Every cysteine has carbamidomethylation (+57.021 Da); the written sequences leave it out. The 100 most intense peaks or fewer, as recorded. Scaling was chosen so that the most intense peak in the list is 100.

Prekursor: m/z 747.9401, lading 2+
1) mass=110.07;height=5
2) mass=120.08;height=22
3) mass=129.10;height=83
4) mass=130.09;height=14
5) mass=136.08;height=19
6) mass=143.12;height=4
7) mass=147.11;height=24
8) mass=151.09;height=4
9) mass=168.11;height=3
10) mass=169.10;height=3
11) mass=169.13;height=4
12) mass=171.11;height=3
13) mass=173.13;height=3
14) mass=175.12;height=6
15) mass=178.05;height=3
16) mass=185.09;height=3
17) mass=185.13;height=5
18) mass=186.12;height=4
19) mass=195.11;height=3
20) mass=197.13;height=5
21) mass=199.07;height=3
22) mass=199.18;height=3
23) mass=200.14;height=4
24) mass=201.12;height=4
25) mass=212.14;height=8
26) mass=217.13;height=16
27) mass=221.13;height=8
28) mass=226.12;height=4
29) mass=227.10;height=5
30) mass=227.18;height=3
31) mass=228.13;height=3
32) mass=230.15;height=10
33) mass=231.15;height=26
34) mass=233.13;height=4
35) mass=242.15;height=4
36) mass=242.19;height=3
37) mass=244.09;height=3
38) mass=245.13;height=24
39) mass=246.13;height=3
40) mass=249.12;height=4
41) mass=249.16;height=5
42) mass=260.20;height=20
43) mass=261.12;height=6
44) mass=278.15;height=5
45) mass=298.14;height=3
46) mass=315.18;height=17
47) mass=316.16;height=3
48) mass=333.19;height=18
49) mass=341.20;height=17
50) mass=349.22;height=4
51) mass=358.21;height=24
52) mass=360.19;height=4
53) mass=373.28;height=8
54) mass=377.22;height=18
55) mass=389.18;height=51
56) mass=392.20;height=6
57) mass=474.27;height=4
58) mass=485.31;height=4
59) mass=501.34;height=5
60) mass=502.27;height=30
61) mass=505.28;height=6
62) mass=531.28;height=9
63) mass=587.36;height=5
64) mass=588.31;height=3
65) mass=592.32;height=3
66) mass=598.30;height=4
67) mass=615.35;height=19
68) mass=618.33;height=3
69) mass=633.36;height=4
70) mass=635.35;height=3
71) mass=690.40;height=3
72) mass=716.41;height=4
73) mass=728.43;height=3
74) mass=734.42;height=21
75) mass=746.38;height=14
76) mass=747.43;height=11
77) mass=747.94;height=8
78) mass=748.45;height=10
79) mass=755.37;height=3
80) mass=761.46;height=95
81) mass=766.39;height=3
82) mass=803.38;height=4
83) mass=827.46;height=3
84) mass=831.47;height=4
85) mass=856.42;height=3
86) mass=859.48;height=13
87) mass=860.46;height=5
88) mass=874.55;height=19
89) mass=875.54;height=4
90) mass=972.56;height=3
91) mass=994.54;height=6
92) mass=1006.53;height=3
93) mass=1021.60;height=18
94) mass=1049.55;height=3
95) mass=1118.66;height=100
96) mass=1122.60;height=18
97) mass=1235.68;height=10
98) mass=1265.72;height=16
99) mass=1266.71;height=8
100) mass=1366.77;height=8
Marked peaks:
- 147.11: y1
- 260.20: y2
- 373.28: y3
- 501.34: y4
- 761.46: y6
- 1021.60: y8
- 1118.66: y9
- 1265.72: y10
- 633.36: y10(2+)
- 1366.77: y11
- 230.15: b2
- 377.22: b3
- 474.27: b4
- 734.42: b6
- 831.47: b7
- 994.54: b8
- 1122.60: b9
- 1235.68: b10
- 129.10: y1-H2O
- 130.09: y1-NH3
- 242.19: y2-H2O
- 212.14: b2-H2O
- 360.19: b3-NH3
- 716.41: b6-H2O
- 349.22: a3
- 747.94: prec(2+)
- 199.18: int(IL-CO)
- 217.13: int(FP-CO)
- 221.13: int(TF-CO)
- 227.18: int(IL)
- 233.13: int(PY-CO)
- 242.15: int(QI)
- 245.13: int(FP)
- 249.12: int(TF)
- 261.12: int(PY)
- 358.21: int(PFL)
- 389.18: int(PYQ)
- 392.20: int(FPF)
- 502.27: int(LPYQ)
- 505.28: int(FPFL)
- 615.35: int(PYQIL)
- 618.33: int(PFLPY)
- 746.38: int(PFLPYQ)
- 120.08: imm. F
- 136.08: imm. Y
- 246.13: int(FP) 13C
Proposed sequence: KTFPFLPYQILK
Confidence: very high, 99%
Alternatives: none in contention
Matched intensity: 72%
Bonds covered: 10 of 11
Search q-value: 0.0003
Protein match: Delta(24(24(1)))-sterol reductase ERG4 (ERG4, P25340)
Location: 368-379
Taxon: Saccharomyces cerevisiae
Order not shown by the fragments: F5-L6

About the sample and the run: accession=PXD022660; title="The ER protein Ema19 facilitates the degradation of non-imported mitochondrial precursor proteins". Species listed for the study: Chlamydomonas reinhardtii and Saccharomyces cerevisiae. Sample conditions: material: cell lysate; medium: full medium with 2% glucose; extract: GFP-Trap co-immunoprecipitation, on-bead tryptic digest. The sample was digested using trypsin. Mass spectrometer: Q Exactive HF. Fragment peaks have been charge-reduced to 1+ wherever their charge could be determined.